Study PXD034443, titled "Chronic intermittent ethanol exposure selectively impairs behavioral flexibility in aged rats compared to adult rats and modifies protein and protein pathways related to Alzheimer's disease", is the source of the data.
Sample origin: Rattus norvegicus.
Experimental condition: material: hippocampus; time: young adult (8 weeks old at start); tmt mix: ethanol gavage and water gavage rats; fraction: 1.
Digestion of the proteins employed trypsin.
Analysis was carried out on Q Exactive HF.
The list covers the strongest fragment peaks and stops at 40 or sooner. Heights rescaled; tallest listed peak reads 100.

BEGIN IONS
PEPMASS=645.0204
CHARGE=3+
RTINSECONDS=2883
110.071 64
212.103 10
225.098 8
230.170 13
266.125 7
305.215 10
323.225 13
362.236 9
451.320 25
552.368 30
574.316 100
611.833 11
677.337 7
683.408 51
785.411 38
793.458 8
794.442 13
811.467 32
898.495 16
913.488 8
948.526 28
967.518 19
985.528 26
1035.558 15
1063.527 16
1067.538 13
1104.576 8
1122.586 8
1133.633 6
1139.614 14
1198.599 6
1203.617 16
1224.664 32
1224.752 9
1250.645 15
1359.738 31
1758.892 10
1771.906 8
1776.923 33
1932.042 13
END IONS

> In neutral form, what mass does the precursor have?
1932.039 Da, which is the difference m/z − 1.00728 multiplied by 3.

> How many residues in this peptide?
A total of 12 residues.

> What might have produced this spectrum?
#1 [TMTpro]-GPDPNLSHQMTK[TMTpro] (near certain, 99%)

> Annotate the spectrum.
m/z 110.071: imm. H
m/z 212.103: int. PN
m/z 225.098: int. SH
m/z 266.125: int. HQ
m/z 305.215: intact tag
m/z 362.236: b1
m/z 451.320: y1
m/z 552.368: y2
m/z 574.316: b3
m/z 677.337: int. PNLSHQ
m/z 683.408: y3
m/z 785.411: b5
m/z 793.458: y4-H2O
m/z 794.442: y4-NH3
m/z 811.467: y4
m/z 898.495: b6
m/z 948.526: y5
m/z 967.518: b7-H2O
m/z 985.528: b7
m/z 1035.558: y6
m/z 1104.576: b8-H2O
m/z 1122.586: b8
m/z 1250.645: b9
m/z 1359.738: y9